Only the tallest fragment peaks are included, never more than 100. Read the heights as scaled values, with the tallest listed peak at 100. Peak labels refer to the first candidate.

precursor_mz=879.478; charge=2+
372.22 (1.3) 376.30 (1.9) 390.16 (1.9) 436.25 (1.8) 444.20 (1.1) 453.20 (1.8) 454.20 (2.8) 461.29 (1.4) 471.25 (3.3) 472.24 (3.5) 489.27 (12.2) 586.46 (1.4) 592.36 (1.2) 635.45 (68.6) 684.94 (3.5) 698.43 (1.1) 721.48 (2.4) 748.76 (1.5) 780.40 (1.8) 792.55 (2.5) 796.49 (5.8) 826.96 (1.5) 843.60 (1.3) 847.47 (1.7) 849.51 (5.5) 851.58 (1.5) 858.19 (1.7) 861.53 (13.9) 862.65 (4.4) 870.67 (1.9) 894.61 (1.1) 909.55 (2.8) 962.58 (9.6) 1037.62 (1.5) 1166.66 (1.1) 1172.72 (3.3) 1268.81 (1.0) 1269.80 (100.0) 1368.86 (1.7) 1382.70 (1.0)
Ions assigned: y1 +K[TMT6plex] 376.30; y3 +TD 592.36; y4 +E 721.48; y5 +Q 849.51; y6 +L 962.58; y8 +PI 1172.72; y9 +P 1269.80; y9^2 635.45; y10^2 +V 684.94; y12^2 +SQ 792.55; b5 489.27; b8 +PPI 796.49; b9 +L 909.55; b10 +Q 1037.62; b11 +E 1166.66; b13 +TD 1382.70; b5-18 471.25; b5-17 472.24
Leading candidate: SSSQVPPILQETDK[TMT6plex] (prob. 99%)
Molecular formula: C73[13C]4H129N18[15N]O27
Theoretical neutral mass: 1756.9410 Da
Backbone bonds with an ion: 9 of 13
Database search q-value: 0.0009
Species: Homo sapiens
Precursor neutral mass: 1756.941 Da

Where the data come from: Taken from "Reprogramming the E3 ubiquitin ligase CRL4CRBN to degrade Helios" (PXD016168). Sample: Homo sapiens. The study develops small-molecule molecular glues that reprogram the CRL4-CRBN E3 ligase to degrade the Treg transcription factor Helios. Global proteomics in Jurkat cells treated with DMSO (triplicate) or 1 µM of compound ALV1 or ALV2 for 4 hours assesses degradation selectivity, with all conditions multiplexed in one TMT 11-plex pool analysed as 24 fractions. Recorded for this sample: run type: fraction series; strain: Jurkat; material: cells; health: T-cell acute lymphoblastic leukemia cell line; time: 4 hours; tmt channels: vehicle (DMSO) x3, ALV1 1 µM, ALV2 1 µM; fraction: 24. The sample was digested using trypsin. These are CID spectra acquired on Orbitrap Fusion Lumos. Fragment m/z values are accurate only to about 0.5.